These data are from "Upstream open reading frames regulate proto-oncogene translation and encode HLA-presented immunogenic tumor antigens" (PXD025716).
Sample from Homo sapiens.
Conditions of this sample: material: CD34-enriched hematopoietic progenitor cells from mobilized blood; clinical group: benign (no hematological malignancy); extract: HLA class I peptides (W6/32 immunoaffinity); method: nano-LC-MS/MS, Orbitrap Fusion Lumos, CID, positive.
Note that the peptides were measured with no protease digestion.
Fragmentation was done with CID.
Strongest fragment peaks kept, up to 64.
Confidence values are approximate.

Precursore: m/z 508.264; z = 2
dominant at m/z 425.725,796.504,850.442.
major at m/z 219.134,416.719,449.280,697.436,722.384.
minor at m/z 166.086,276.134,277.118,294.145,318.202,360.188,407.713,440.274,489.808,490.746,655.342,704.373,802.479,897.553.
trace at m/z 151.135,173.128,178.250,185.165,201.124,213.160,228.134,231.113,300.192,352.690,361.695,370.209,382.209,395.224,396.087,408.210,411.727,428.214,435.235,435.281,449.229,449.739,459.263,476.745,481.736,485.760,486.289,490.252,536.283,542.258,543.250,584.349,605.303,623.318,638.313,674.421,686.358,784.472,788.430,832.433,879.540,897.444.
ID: SPIHTSVQF
Estimated probability: 98%
Alternative assignments: none found
Modifications: none
Molecular formula: C46H70N12O14
Bond coverage: 5 of 8
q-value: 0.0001
From protein: Calcium-binding and coiled-coil domain-containing protein 1 (CALCOCO1, Q9P1Z2)
Protein positions: 77-85
Species: Homo sapiens
Order taken from the database: S1-H4
Assigned peaks: 166.09: y1; 228.13: internal-VQ; 276.13: y2-H2O; 277.12: y2-NH3; 294.15: y2; 352.69: b7-H2O++; 361.70: b7++; 416.72: b8-H2O++; 425.73: b8++; 435.24: b4; 536.28: b5; 605.30: b6-H2O; 623.32: b6; 704.37: b7-H2O; 722.38: b7; 832.43: b8-H2O; 850.44: b8
Apparently also in the isolation window: VLQRSLVTV, 2+, precursor 507.82. Ions: 213.16: b2; 219.13: y2; 318.20: y3; 584.35: b5; 674.42: y6; 697.44: b6; 796.50: b7; 802.48: y7; 897.55: b8